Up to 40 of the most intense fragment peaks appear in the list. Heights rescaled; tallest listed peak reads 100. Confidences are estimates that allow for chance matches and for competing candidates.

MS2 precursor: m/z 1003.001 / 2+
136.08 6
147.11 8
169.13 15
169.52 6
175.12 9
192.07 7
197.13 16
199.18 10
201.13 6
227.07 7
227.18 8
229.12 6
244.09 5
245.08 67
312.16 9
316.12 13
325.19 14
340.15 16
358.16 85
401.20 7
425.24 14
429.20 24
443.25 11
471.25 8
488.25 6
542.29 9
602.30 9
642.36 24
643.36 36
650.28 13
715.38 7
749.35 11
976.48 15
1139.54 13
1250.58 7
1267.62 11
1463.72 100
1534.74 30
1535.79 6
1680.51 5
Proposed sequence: EDLIAPVQYNLVNEMEK [confident]
Elemental formula: C88H141N21O30S
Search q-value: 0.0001
Protein match: Uncharacterized acyl--CoA ligase YtcI (ytcI, C0SPB0)
Organism: Bacillus subtilis
Residues whose order the peaks leave open: E1-D2, P6-V7, N10-L11, N13-E16
Fragment annotation:
  147.11 y1
  650.28 y5
  749.35 y6
  976.48 y8
  1139.54 y9
  1267.62 y10
  1463.72 y12
  1534.74 y13
  245.08 b2
  358.16 b3
  471.25 b4
  542.29 b5
  1250.58 y10-NH3
  227.07 b2-H2O
  340.15 b3-H2O
  443.25 a4
  169.13 int(PV-CO)
  197.13 int(PV)
  199.18 int(LI-CO)
  201.13 int(DL-CO)
  227.18 int(LI)
  229.12 int(DL)
  244.09 int(NE)
  325.19 int(PVQ)
  602.30 int(PVQYN)
  715.38 int(PVQYNL)
  136.08 immonium Y

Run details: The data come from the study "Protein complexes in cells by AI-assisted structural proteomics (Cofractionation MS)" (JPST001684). Organism: Bacillus subtilis subsp. subtilis str. 168. Sample conditions: strain: 168. Enzyme: trypsin. For these measurements the instrument was Q Exactive.